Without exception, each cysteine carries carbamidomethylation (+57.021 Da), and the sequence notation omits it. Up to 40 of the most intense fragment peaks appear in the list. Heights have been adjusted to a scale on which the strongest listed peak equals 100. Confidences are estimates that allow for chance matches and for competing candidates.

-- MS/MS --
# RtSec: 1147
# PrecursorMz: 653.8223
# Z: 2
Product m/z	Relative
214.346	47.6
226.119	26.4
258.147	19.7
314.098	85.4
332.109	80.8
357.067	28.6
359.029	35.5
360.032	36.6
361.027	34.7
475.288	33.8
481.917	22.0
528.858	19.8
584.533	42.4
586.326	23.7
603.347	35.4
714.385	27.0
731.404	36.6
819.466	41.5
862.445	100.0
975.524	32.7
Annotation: y2-NH3 at 258.147, b3-H2O at 314.098, b3 at 332.109, y3 at 475.288, y4-NH3 at 586.326, y4 at 603.347, y5-NH3 at 714.385, y5 at 731.404, y6 at 862.445, y7 at 975.524
Proposed peptide: DSEIMQQK(lac)QK [90%]
Modified residues: lactylation on K8 | Calculated mass: 1305.6235 Da | Precursor error: +5.0 ppm | Share of listed intensity explained: 59% | From protein: Small EDRK-rich factor 2 (SERF2, P84101) | Organism: Homo sapiens

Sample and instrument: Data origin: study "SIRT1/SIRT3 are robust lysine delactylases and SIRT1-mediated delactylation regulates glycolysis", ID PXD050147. The sample was taken from Homo sapiens. Recorded for this sample: strain: HepG2; material: cells; health: hepatoblastoma; genotype: SIRT1 knockout; extract: lysine lactylation peptide enrichment (pan anti-Kla). The peptides result from digestion with trypsin. Instrument = Q Exactive HF; fragmentation = HCD.